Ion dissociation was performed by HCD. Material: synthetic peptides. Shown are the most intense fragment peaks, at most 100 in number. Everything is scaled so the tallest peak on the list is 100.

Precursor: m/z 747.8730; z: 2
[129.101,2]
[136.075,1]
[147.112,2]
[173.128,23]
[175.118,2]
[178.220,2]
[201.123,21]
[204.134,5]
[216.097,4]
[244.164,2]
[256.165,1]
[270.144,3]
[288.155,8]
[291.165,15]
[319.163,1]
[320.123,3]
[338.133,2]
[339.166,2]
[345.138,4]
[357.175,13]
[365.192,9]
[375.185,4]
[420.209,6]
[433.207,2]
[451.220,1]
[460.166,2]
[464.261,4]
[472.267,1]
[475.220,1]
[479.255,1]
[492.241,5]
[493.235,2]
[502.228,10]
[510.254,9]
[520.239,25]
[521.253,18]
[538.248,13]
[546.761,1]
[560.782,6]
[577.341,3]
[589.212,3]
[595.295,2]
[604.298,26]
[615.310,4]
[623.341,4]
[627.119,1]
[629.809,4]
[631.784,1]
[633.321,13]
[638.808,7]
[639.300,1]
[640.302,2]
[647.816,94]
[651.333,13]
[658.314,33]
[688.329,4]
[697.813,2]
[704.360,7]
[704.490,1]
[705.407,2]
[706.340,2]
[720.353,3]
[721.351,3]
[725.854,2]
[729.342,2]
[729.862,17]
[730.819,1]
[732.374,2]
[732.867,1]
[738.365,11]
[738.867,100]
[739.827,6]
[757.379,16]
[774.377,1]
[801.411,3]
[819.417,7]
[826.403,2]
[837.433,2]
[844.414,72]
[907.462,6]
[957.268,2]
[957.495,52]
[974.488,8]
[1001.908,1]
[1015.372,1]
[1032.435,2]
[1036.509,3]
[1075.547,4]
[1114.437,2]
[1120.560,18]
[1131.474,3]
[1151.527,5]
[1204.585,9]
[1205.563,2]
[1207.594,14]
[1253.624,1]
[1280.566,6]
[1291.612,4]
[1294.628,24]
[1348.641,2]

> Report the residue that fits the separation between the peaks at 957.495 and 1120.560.
They sit 163.065 apart, and that matches tyrosine (Y) (residue mass 163.063).

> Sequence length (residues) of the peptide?
Residue count: 14.

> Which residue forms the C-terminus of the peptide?
K, lysine.

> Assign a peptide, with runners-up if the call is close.
SLSSYISVHTESGK (99%)

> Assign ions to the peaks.
129.10  y1-H2O+
136.08  imm(Y)
147.11  y1+
173.13  a2+
201.12  b2+
204.13  y2+
270.14  b3-H2O+
288.16  b3+
291.17  y3+
320.12  internal SSY-H2O
338.13  internal SSY
357.18  b4-H2O+
375.19  b4+
420.21  y4+
451.22  internal LSSY
479.26  y9++
510.25  a5+
520.24  b5-H2O+
521.25  y5+
538.25  b5+
560.78  y10++
595.30  y11-H2O++
604.30  y11++
623.34  a6+
633.32  b6-H2O+
638.81  y12-H2O++
639.30  y12-NH3++
640.30  y6-H2O+
647.82  y12++
651.33  b6+
658.31  y6+
704.36  y13++
720.35  b7-H2O+
738.37  b7+
738.87  p-H2O++
757.38  y7+
819.42  b8-H2O+
826.40  y8-H2O+
837.43  b8+
844.41  y8+
957.50  y9+
974.49  b9+
1075.55  b10+
1120.56  y10+
1204.59  b11+
1207.59  y11+
1291.61  b12+
1294.63  y12+
1348.64  b13+

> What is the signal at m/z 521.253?
That peak, m/z 521.253, is y5+: the last 5 residues (TESGK), charge 1+.

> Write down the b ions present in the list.
b2, b3, b4, b5, b6, b7, b8, b9, b10, b11, b12 and b13.

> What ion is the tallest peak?
Peak at m/z 738.867, assigned p-H2O++: the whole peptide after loss of water.

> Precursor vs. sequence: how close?
Expected m/z 747.8754; deviation -3.2 ppm.